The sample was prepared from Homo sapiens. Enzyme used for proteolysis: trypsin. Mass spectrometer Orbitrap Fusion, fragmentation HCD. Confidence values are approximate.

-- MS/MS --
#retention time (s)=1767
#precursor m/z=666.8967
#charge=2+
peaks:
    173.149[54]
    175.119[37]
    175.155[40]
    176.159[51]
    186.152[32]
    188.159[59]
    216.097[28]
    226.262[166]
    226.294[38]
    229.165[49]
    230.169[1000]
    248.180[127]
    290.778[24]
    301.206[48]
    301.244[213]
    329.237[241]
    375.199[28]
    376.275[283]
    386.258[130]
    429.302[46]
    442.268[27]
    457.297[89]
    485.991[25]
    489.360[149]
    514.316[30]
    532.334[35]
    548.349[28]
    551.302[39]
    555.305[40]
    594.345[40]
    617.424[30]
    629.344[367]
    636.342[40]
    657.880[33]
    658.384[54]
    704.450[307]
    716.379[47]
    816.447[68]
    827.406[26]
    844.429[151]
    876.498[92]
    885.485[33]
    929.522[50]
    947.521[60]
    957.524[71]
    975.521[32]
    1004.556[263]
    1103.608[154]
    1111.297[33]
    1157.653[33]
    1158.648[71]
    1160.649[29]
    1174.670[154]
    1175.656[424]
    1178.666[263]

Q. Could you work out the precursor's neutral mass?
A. It comes to 1331.779 Da, via (m/z − 1.00728) × 2.

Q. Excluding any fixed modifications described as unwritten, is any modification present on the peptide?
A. Yes. On the peptide: a TMT 6/10/11-plex tag on the N-terminus and a TMT 6/10/11-plex tag on K9.

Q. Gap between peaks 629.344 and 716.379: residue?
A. Measured gap 87.035 versus residue mass 87.032: a match to serine (S).

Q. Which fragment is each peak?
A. 376.275 is y1, 489.360 is y2, 617.424 is y3, 704.450 is y4, 876.498 is y6, 947.521 is y7, 1004.556 is y8, 329.237 is b1, 386.258 is b2, 457.297 is b3, 514.316 is b4, 629.344 is b5, 716.379 is b6, 844.429 is b7, 957.524 is b8, 929.522 is y7-H2O, 827.406 is b7-NH3, 301.244 is a1, 429.302 is a3, 658.384 is parent-NH3²⁺, 216.097 is internal SQ, 230.169 is intact tag

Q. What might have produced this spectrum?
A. (tmt)-VGAGDSQLK(tmt)
Reliability: 99%

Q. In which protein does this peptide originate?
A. DNA mismatch repair protein Msh2 (MSH2, P43246), residues 712 to 720.

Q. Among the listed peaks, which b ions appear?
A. b1, b2, b3, b4, b5, b6, b7 and b8.

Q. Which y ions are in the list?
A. y1, y2, y3, y4, y6, y7 and y8.

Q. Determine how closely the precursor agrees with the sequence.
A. m/z calculated: 666.8980. Resulting error: -2.0 ppm.